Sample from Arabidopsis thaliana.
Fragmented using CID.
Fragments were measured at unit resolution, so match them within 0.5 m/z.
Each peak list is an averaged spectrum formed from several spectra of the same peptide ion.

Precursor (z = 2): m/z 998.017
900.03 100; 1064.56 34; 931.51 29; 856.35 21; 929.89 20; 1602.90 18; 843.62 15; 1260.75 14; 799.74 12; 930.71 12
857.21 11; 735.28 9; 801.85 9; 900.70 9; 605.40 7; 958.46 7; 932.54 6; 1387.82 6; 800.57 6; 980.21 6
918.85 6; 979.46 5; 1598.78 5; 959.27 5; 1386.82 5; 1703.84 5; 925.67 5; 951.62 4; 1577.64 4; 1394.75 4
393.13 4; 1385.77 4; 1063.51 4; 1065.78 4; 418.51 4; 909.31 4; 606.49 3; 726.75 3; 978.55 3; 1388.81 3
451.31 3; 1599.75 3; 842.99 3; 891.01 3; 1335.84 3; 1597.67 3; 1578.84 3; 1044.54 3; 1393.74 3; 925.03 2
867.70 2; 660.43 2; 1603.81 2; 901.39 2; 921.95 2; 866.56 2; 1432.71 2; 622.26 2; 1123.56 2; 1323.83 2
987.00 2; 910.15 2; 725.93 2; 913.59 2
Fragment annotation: 393.13 -> y3, 735.28 -> y7, 931.51 -> y9, 1044.54 -> y10, 660.43 -> b3, 951.62 -> b5, 1064.56 -> b6, 1260.75 -> b8, 1432.71 -> b10, 1602.90 -> b12, 1703.84 -> b13, 913.59 -> y9-H2O, 932.54 -> y9 13C, 1603.81 -> b12 13C
Peptide call: (+304.21)-IEIC(+57.02)MLPVGDGITIC(+57.02)
Posterior probability: 99%
Modified residues: an iTRAQ 8-plex tag on the N-terminus, carbamidomethylation on C4 and carbamidomethylation on C15; Molecular formula: C79[13C]7H147N20[15N]O26S3; Intensity explained: 27%; Backbone bonds with an ion: 7 of 14; From protein: Caffeoyl-CoA O-methyltransferase 1 (CCOAOMT1, O49499); Protein positions: 241-255; Species: Arabidopsis thaliana